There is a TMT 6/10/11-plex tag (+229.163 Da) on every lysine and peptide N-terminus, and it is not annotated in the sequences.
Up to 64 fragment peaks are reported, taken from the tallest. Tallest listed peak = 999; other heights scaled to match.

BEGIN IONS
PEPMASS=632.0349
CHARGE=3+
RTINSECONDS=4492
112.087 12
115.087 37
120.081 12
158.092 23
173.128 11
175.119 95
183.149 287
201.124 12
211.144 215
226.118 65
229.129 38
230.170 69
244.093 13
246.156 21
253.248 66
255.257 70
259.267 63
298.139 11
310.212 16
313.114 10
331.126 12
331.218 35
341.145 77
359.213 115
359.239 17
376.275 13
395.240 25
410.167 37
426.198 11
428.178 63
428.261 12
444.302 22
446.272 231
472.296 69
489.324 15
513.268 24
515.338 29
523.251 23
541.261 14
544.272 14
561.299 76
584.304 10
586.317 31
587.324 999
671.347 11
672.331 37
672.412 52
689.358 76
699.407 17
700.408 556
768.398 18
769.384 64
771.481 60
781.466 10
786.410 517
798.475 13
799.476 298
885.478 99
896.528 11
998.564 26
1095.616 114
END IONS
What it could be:
* ELDLVPIVPQDSIAR	99%
Share of listed intensity explained: 90%
Organism: Pisum sativum
Order not fixed by the main ion series: none
Identified fragments:
175.12: y1
246.16: y2
359.24: y3
446.27: y4
561.30: y5
689.36: y6
786.41: y7
885.48: y8
998.56: y9
1095.62: y10
359.21: b1
472.30: b2
587.32: b3
700.41: b4
799.48: b5
896.53: b6
158.09: y1-NH3
229.13: y2-NH3
428.26: y4-H2O
544.27: y5-NH3
671.35: y6-H2O
672.33: y6-NH3
768.40: y7-H2O
769.38: y7-NH3
781.47: b5-H2O
331.22: a1
444.30: a2
672.41: a4
771.48: a5
173.13: int(SI-CO)
183.15: int(PI-CO)
201.12: int(SI)
211.14: int(PI)
226.12: int(PQ)
244.09: int(QD)
310.21: int(LVP)
313.11: int(QDS-H2O)
331.13: int(QDS)
341.15: int(PQD)
428.18: int(PQDS)
541.26: int(PQDSI)
112.09: immonium R-NH3
230.17: intact tag

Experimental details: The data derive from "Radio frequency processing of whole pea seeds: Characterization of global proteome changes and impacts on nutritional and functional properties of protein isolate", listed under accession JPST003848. The sample comes from Lathyrus oleraceus subsp. oleraceus. Recorded for this sample: material: seed protein isolate. Digestion of the proteins employed trypsin. For these measurements the instrument was Q Exactive.